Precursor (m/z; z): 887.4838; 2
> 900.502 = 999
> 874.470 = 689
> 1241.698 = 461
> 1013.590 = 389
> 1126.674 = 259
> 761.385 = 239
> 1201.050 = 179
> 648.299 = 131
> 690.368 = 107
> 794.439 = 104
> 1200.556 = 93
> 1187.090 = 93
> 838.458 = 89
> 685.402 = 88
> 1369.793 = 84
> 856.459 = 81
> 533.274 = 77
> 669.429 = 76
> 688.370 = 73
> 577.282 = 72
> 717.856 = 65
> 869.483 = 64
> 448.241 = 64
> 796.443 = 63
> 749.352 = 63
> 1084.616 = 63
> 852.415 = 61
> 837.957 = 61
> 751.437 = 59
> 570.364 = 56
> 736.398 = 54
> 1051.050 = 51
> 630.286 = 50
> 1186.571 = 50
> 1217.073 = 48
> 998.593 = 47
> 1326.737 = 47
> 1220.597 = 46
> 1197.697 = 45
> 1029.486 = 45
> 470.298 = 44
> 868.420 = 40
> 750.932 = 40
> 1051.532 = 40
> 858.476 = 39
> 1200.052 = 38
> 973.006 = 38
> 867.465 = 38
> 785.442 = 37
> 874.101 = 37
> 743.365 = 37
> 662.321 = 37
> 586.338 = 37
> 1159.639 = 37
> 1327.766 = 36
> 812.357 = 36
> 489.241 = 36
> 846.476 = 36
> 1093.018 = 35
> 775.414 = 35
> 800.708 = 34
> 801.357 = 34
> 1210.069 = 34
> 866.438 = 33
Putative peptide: VSSMKDLLPILEQ[Deamidated]TAK
Confidence: probable
Chemical formula: C78H136N18O26S
Explained intensity: 70%
Backbone bonds with an ion: 11 of 15
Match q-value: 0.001
Order not fixed by the main ion series: P9-I10, Q13-K16
Ion assignments: 900.502 (y8); 874.470 (b8); 1241.698 (y11); 1013.590 (y9); 1126.674 (y10); 761.385 (b7); 648.299 (b6); 690.368 (y6); 794.439 (y14(2+)); 838.458 (y15(2+) iso1); 685.402 (y12(2+)); 1369.793 (y12); 856.459 (b8-18); 533.274 (b5); 577.282 (y5); 448.241 (y4); 1084.616 (b10); 837.957 (y15(2+)); 751.437 (y13(2+) iso1); 630.286 (b6-18); 1326.737 (b12); 1197.697 (b11); 470.298 (internal KDLL); 750.932 (y13(2+)); 785.442 (y7-18); 743.365 (b7-18); 846.476 (a8)

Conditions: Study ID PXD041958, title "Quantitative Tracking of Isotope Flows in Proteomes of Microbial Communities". Chemoautotrophic acid mine drainage biofilms grown in laboratory bioreactors with (15NH4)2SO4 as nitrogen source; whole-cell protein extract digested and analysed by LC-MS/MS on an LTQ Orbitrap Velos with Orbitrap MS2. Sample details: organism: acid mine drainage microbial community; material: biofilm; time: time point 0; setting: laboratory bioreactor, 40 °C, aerobic. Protease for the digest: trypsin. Fragmentation: CID; instrument: LTQ Orbitrap Velos.